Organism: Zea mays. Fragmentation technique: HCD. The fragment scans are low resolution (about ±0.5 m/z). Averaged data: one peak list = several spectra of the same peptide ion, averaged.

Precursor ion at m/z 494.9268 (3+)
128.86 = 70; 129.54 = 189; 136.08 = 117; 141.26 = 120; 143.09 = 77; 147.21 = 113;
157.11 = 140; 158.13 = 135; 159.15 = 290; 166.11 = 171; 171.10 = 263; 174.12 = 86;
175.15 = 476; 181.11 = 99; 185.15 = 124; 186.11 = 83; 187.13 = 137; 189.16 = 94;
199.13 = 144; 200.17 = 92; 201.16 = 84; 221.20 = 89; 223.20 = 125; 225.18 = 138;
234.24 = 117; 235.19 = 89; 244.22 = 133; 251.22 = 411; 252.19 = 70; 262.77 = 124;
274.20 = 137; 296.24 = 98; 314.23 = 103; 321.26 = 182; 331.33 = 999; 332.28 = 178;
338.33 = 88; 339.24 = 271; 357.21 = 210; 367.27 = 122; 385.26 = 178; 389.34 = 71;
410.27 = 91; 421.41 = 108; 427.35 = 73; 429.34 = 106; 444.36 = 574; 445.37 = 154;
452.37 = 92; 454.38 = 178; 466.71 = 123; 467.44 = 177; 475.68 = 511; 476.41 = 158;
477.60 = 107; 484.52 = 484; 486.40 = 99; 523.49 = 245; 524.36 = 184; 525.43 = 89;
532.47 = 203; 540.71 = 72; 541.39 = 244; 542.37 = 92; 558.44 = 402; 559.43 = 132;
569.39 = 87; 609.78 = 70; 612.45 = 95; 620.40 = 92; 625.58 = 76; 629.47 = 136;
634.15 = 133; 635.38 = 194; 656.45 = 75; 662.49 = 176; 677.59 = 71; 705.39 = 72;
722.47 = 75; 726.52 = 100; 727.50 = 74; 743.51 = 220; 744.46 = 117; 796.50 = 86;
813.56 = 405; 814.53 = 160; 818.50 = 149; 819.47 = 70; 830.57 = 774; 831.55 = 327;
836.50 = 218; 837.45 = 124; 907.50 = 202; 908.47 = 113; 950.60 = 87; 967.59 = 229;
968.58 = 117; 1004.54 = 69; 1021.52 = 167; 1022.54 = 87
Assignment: ESSVIHSNANLGVR 0.99
Molecular formula: C61H103N21O22; Monoisotopic mass: 1481.7587 Da; Intensity explained: 43%
Identified fragments:
175.15: y1
189.16: a2
199.13: b2-H2O
274.20: y2
314.23: y3-NH3
331.33: y3
385.26: b4-H2O
427.35: y4-NH3
444.36: y4
445.37: y4 isotope
484.52: y9^2+
558.44: y5
559.43: y5 isotope
612.45: y6-NH3
629.47: y6
634.15: y12^2+
635.38: b6-H2O
677.59: y13^2+
722.47: b7-H2O
743.51: y7
744.46: y7 isotope
830.57: y8
831.55: y8 isotope
836.50: b8-H2O
837.45: b8-H2O isotope
907.50: b9-H2O
908.47: b9-H2O isotope
967.59: y9
968.58: y9 isotope
1021.52: b10-H2O
1022.54: b10-H2O isotope